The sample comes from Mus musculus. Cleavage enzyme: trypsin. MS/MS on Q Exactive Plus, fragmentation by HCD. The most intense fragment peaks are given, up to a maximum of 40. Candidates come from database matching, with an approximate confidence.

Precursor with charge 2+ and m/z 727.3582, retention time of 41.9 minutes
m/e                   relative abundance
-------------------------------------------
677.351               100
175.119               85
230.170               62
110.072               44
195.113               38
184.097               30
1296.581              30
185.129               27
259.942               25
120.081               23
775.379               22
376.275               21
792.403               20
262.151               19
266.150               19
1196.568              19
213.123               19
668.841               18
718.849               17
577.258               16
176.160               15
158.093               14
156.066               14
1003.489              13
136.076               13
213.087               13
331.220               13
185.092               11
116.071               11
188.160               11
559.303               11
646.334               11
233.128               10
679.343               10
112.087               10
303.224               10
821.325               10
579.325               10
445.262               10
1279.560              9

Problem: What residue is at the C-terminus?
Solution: Arginine (R)

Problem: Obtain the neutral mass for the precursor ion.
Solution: Take the m/z, subtract 1.00728, multiply what remains by 2, and you get 1452.702 Da.

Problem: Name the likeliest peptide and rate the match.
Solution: [TMT6plex]-TNNSEK[Succinyl]FER (confidence 90%)

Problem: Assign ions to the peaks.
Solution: 112.087 Imm-R-NH3; 120.081 Imm-F; 158.093 y1-NH3; 175.119 y1; 230.170 cleaved tag; 303.224 a1; 331.220 b1; 445.262 b2; 559.303 b3; 646.334 b4; 679.343 y4; 718.849 parent-NH3^2; 775.379 b5; 1003.489 b6

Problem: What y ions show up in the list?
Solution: y1 and y4.

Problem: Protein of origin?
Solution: Phosphatidylinositol 4,5-bisphosphate 3-kinase catalytic subunit delta isoform (Pik3cd, O35904), residues 946 to 954; it is shared, with other genes numbering 1.